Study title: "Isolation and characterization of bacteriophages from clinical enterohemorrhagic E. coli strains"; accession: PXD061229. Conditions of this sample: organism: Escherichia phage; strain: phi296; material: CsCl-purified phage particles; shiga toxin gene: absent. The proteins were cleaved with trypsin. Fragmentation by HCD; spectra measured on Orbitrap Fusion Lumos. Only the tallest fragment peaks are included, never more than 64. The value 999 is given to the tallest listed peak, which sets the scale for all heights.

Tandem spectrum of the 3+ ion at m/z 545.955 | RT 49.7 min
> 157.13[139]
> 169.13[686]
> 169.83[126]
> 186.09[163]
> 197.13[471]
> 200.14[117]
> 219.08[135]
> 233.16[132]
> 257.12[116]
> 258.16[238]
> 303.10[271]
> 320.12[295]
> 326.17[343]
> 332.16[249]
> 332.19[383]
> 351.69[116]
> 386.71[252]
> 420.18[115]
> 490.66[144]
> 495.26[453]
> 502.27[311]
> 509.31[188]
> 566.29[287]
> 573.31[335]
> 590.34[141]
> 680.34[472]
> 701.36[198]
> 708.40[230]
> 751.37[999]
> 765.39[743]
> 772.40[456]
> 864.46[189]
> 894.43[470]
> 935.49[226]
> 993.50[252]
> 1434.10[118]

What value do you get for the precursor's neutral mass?
From (m/z − 1.00728) × 3 we get 1634.843 Da.

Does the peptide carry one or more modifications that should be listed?
Yes. Reportable: oxidation on M2.

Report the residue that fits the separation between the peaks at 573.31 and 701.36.
The spacing of 128.05 matches glutamine (Q), whose residue mass is 128.06.

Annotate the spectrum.
internal-AN 186.09, b2 219.08, internal-GAQ 257.12, b3 332.16, y3 332.19, internal-ANAY 420.18, y4 495.26, b5 502.27, b6-64 509.31, y5 566.29, b6 573.31, y6 680.34, b7 701.36, b8-64 708.40, y7 751.37, b8 772.40, y8 864.46, y9 935.49

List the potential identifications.
#1 AM[Oxidation]LLGAQALANAYGQK: 99%

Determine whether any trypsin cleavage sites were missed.
No missed sites.

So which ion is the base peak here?
The peak at m/z 751.37 is assigned to y7, which represents the last 7 residues (ANAYGQK), charge 1+.